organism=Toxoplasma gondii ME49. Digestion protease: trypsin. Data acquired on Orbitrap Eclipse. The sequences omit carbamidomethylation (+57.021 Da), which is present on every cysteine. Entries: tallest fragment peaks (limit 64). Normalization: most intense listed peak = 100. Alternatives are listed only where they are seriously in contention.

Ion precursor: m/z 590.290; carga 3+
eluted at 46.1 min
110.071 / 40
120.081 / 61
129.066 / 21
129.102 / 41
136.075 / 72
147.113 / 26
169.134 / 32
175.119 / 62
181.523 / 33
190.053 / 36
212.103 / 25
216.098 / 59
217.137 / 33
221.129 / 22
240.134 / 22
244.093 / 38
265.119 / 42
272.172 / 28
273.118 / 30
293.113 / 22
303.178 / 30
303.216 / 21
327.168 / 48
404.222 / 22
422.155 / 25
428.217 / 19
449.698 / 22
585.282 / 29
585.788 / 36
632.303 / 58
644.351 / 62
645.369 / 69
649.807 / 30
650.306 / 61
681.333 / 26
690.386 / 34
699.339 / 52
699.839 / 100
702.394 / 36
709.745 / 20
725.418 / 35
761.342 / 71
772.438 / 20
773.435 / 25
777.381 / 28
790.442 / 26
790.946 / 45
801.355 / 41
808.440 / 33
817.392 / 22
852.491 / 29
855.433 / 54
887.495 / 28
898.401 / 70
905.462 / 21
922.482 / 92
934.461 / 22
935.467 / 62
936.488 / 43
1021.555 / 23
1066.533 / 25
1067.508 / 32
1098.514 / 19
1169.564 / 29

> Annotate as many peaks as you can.
y1 +R at 175.119, y2 +Q at 303.178, y5 +AEE at 632.303, y6 +E at 761.342, y7 +H at 898.401, y7(2+) at 449.698, y9 +SL at 1098.514, y10 +A at 1169.564, y10(2+) at 585.282, y11(2+) +E at 649.807, y12(2+) +V at 699.339, y14(2+) +GV at 777.381, b2 +TN at 216.098, b3 +G at 273.118, imm. H at 110.071, y10(2+) isotope at 585.788

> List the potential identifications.
TNGVVEASLHEAEEQR, probability 90%

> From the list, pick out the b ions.
b2 and b3.

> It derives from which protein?
Uncharacterized protein (TGME49_207370, S8GKV7), residues 376 to 391.